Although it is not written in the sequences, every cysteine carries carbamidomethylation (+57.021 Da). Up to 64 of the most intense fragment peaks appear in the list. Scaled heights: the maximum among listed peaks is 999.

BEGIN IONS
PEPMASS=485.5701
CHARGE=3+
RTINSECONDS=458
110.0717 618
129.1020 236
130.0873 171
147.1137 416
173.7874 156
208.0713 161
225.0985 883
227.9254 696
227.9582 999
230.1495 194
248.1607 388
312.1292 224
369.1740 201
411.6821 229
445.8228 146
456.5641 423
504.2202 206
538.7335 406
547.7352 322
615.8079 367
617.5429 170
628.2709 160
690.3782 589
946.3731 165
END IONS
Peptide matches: {"SHSSQTHGAGGSITK": "secure"}
Mods: none | Formula: C58H95N21O23 | Calculated mass: 1453.6910 Da | Precursor error: -1.7 ppm | Explained intensity: 68% | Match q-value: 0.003 | Neutral mass: 1453.688 Da | Specificity: one end was not made by the enzyme
Peak identities:
147.1137,y(1)
248.1607,y(2)
690.3782,y(8)
615.8079,y(13)++
456.5641,y(14)+++
225.0985,b(2)
312.1292,b(3)
628.2709,b(6)
411.6821,b(8)++
504.2202,b(11)++
547.7352,b(12)++
129.1020,y(1)-H2O
130.0873,y(1)-NH3
230.1495,y(2)-H2O
538.7335,b(12)-H2O++
110.0717,imm. H

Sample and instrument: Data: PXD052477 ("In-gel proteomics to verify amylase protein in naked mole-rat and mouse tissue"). Species listed for the study: Mus musculus and Heterocephalus glaber. Experimental condition: extract: in-gel tryptic digest. The protease used was trypsin. Instrument: Orbitrap Exploris 480 (fragmentation by HCD).